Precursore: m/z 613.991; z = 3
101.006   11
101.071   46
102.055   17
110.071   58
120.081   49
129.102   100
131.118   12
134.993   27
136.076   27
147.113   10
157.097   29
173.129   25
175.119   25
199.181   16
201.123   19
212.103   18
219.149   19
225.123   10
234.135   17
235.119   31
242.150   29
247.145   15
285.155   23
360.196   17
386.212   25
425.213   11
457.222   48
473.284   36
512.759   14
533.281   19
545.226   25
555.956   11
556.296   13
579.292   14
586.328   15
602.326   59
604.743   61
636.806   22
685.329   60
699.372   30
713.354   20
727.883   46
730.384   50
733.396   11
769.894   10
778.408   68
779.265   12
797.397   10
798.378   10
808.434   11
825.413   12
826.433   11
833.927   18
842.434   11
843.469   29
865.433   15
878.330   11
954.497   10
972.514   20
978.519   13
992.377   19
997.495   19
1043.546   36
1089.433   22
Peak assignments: 101.071 -> Q immonium, 102.055 -> E immonium, 129.102 -> a1, 157.097 -> b1, 175.119 -> y1, 242.150 -> int LQ, 285.155 -> b2, 360.196 -> y3, 425.213 -> b4-H2O, 473.284 -> y4, 586.328 -> y10(2+), 602.326 -> y5, 699.372 -> y12(2+), 713.354 -> y6-NH3, 727.883 -> y13(2+), 730.384 -> y6, 769.894 -> y14-NH3(2+), 778.408 -> y14(2+), 833.927 -> y15-NH3(2+), 842.434 -> y15(2+), 843.469 -> y7, 954.497 -> y8-H2O, 972.514 -> y8, 997.495 -> b9, 1043.546 -> y9
Call: [Carbamyl]-LQTGPEKAELQELNAR 0.99
Chemical formula: C77H130N24O28
Protein: Synemin (SYNM, O15061)

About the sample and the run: Taxon: Homo sapiens. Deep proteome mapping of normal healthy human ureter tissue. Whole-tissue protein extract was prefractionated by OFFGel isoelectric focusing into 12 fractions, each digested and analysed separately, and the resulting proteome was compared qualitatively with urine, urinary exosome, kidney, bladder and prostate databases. Conditions of this sample: run type: fraction series; material: ureter tissue; clinical group: healthy; extract: whole tissue protein extract, OFFGel isoelectric focusing prefractionation, tryptic digest; method: Q Exactive, 120 min reversed-phase gradient, DDA; fraction: OFFGel fraction 3. Proteins were cut into peptides with trypsin. Method used for fragmentation: HCD.